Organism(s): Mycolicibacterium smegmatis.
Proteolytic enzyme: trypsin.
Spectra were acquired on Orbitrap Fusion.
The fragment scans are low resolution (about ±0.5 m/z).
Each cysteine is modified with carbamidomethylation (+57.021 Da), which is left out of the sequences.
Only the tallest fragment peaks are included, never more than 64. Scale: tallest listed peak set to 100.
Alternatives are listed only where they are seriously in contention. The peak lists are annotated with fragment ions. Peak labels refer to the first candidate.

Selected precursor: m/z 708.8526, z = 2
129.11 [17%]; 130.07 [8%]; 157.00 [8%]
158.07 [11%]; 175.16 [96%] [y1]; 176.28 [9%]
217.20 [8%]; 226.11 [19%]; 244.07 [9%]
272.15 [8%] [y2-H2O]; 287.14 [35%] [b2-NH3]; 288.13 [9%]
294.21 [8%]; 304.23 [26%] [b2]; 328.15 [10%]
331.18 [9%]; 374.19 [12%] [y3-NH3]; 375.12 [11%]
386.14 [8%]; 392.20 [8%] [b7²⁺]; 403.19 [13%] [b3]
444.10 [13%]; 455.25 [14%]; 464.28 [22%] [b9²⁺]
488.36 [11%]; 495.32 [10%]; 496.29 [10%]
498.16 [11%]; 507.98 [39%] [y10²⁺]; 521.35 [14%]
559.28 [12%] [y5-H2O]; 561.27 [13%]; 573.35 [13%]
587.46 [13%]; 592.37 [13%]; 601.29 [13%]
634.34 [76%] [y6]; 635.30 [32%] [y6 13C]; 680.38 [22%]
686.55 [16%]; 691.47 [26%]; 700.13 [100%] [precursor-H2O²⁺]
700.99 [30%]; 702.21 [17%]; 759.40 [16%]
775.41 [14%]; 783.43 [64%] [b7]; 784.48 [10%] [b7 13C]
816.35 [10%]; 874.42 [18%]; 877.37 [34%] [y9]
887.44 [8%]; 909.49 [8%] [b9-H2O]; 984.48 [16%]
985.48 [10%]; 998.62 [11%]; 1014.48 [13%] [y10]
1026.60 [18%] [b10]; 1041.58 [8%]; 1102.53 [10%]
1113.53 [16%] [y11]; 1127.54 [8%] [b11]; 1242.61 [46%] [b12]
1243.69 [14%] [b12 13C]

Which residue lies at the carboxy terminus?
Arginine, written R.

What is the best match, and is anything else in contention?
FRVHGADGSVTDR [0.99]

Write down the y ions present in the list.
y1, y6, y9, y10 and y11.

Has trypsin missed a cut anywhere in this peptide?
Cleavage was missed after R2, for a total of 1.